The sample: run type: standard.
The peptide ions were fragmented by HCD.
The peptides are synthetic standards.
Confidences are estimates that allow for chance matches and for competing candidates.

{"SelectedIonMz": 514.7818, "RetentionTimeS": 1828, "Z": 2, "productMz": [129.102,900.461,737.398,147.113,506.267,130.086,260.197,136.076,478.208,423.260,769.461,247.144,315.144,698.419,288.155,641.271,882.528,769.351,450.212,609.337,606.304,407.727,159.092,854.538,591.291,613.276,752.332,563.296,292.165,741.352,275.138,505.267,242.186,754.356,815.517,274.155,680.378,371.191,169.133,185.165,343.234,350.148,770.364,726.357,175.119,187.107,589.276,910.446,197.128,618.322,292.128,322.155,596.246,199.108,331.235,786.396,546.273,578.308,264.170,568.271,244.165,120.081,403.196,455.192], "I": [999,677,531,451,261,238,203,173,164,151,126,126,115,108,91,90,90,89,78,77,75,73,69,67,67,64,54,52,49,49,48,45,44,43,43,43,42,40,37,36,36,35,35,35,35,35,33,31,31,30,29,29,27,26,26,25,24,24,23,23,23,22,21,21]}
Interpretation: KYGAWYLK
Confidence: very high
Elemental formula: C52H73N11O11
Monoisotopic mass: 1027.5491 Da
Precursor error: -0.1 ppm
Matched intensity: 70%
Peak annotations: y1-H2O = 129.102 | y1-NH3 = 130.086 | imm(Y) = 136.076 | y1 = 147.113 | imm(W) = 159.092 | y2-H2O = 242.186 | y2 = 260.197 | a2 = 264.170 | b2-H2O = 274.155 | b2-NH3 = 275.138 | internal YGA = 292.128 | b2 = 292.165 | internal GAW = 315.144 | internal WY-CO = 322.155 | internal WY = 350.148 | b4-NH3 = 403.196 | y3 = 423.260 | internal YGAW = 478.208 | parent-NH3++ = 506.267 | a5 = 578.308 | b5-NH3 = 589.276 | b5 = 606.304 | y4 = 609.337 | y5 = 680.378 | y6 = 737.398 | y7 = 900.461